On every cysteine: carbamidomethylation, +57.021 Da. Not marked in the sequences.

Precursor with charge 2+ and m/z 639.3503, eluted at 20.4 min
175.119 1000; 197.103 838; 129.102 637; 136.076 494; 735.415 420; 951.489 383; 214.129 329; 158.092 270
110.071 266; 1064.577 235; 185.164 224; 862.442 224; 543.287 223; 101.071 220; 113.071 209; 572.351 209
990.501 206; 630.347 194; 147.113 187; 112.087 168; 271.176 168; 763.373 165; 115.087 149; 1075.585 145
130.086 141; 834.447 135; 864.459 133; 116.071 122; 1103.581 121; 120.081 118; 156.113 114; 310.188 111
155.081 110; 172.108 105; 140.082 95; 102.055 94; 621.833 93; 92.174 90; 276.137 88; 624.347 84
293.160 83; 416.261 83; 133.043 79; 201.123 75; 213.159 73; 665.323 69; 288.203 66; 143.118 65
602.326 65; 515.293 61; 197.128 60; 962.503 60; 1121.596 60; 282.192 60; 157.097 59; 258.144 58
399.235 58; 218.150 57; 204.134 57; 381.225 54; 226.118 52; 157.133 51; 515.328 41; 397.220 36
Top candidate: GRLSEYGVQLR, probability 99%
Protein: Small ribosomal subunit protein uS4 (rpsD, B6EPU8)
Position in protein: 46-56
Order not shown by the fragments: G1-R2
Fragment matches: 175.12 -> y1, 288.20 -> y2, 416.26 -> y3, 515.33 -> y4, 572.35 -> y5, 735.42 -> y6, 864.46 -> y7, 951.49 -> y8, 1064.58 -> y9, 214.13 -> b2, 543.29 -> b5, 763.37 -> b7, 862.44 -> b8, 990.50 -> b9, 1103.58 -> b10, 158.09 -> y1-NH3, 271.18 -> y2-NH3, 399.24 -> y3-NH3, 602.33 -> y10-NH3++, 197.10 -> b2-NH3, 310.19 -> b3-NH3, 397.22 -> b4-NH3, 515.29 -> a5, 834.45 -> a8, 962.50 -> a9, 1075.59 -> a10, 630.35 -> prec-H2O++, 129.10 -> int. GV-CO, 157.10 -> int. GV, 201.12 -> int. LS, 101.07 -> imm(Q), 102.06 -> imm(E), 112.09 -> imm(R-NH3), 136.08 -> imm(Y)

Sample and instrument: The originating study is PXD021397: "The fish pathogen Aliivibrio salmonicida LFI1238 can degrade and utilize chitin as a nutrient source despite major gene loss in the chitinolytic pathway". Material from Aliivibrio salmonicida LFI1238 was analysed. Protein cleavage by trypsin. The fragmentation method was HCD, and the measurements were made on Q Exactive.